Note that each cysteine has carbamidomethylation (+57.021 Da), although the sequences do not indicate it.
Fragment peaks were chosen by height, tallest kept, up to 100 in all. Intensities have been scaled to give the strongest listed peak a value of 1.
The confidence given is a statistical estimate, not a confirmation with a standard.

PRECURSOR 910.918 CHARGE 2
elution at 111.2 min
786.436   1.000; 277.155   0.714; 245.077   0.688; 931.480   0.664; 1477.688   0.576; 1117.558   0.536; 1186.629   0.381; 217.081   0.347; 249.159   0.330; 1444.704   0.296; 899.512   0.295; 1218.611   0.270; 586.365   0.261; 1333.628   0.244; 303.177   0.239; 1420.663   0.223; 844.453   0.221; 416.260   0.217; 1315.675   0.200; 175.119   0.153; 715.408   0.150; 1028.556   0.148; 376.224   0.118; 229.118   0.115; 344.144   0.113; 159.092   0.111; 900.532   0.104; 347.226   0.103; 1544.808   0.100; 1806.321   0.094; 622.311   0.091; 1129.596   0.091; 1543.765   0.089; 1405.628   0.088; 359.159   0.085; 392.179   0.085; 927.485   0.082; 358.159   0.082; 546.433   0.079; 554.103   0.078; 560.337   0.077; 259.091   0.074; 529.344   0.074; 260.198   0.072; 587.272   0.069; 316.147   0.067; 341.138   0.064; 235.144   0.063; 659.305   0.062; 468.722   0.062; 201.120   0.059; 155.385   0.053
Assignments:
- imm W, 159.092
- y1, 175.119
- a2, 217.081
- EV internal, 229.118
- b2, 245.077
- EE internal, 259.091
- y2, 303.177
- a3, 316.147
- b3, 344.144
- y3, 416.260
- y4, 529.344
- y5, 586.365
- y6, 715.408
- y7, 844.453
- y8, 931.480
- y9, 1117.558
- y10, 1218.611
- y11, 1333.628
- y12, 1420.663
- y13, 1477.688
Candidate: DEVGSDTWSEEGIIQR
Chance of being right: 99%
PTMs: none | Chemical formula: C76H117N21O31 | Bonds covered: 14 of 15 | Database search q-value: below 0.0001 | From protein: Delta-aminolevulinic acid dehydratase (hemB, O67876) | Protein positions: 89-104 | Order not shown by the fragments: D1-E2
Likely co-fragmented peptide: IYVEEGTEIPENVSLK [z=2] - y2 260.198, b2 277.155, y3 347.226, b3 376.224, y5 560.337, y7 786.436, y8 899.512, y9 1028.556, y11 1186.629, y12 1315.675, y13 1444.704

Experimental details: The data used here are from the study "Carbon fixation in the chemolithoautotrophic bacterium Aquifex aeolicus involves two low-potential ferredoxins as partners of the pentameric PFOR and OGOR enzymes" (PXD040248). Origin (species): Aquifex aeolicus. The sample was digested using trypsin. Measured on Q Exactive (HCD).